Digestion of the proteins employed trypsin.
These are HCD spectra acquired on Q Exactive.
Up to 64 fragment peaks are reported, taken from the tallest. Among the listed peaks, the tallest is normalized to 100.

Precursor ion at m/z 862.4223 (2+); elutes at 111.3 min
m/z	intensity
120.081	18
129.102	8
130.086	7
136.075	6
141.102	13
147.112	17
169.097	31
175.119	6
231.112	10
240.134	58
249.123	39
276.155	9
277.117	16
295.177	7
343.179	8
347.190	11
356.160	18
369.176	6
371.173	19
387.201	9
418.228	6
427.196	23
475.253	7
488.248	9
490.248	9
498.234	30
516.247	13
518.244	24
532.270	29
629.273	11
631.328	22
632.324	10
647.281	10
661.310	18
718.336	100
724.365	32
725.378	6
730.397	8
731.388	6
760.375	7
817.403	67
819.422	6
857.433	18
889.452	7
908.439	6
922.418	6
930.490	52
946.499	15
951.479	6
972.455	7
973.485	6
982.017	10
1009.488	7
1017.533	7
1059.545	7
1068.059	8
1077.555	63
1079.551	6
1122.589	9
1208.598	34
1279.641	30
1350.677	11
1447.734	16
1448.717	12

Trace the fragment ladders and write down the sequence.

Charge 2+ and m/z 862.4223 put the neutral mass of the precursor at 1722.830 Da.

y series, C-terminal residue first, counted from water plus a proton (19.018):
y1 147.112: +128.094 = K
y2 276.155: +129.043 = E
y3 347.190: +71.035 = A
y4 418.228: +71.038 = A
y5 475.253: +57.025 = G
y6 532.270: +57.017 = G
y7 661.310: +129.040 = E
y8 718.336: +57.026 = G
y9 817.403: +99.067 = V
y10 930.490: +113.087 = L/I
y11 1077.555: +147.065 = F
y12 1208.598: +131.043 = M
y13 1279.641: +71.043 = A
y14 1350.677: +71.036 = A
y15 1447.734: +97.057 = P
Remainder from the last y ion to MH+: 276.10 = possibly E + F

Here is the b series, read from the N-terminus and starting from a proton (1.007):
b2 277.117: +276.110 = possibly E + F
b 516.247: +239.130 = a gap, left open
b 647.281: +131.034 = M

These singly charged ions give only part of the sequence: [gap 276.110]PAAMFLVGEGGAAEK. Any L could be I.

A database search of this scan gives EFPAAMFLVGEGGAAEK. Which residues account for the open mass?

Gap 276.110 -> EF (276.111)
Whole peptide: calculated 1722.829 Da, measured 1722.830.

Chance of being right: 99%
What each peak is: 120.081: imm F | 129.102: y1-18 | 130.086: y1-17 | 141.102: int PA-28 | 147.112: y1 | 169.097: int PA | 240.134: int PAA | 249.123: a2 | 276.155: y2 | 277.117: b2 | 347.190: y3 | 356.160: b3-18 | 371.173: int PAAM | 387.201: int FPAA | 418.228: y4 | 427.196: b4-18 | 475.253: y5 | 488.248: a5 | 498.234: b5-18 | 516.247: b5 | 518.244: int PAAMF | 532.270: y6 | 629.273: b6-18 | 631.328: int PAAMFL | 647.281: b6 | 661.310: y7 | 718.336: y8 | 724.365: y15^2 | 817.403: y9 | 930.490: y10 | 1059.545: y11-18 | 1077.555: y11 | 1208.598: y12 | 1279.641: y13 | 1350.677: y14 | 1447.734: y15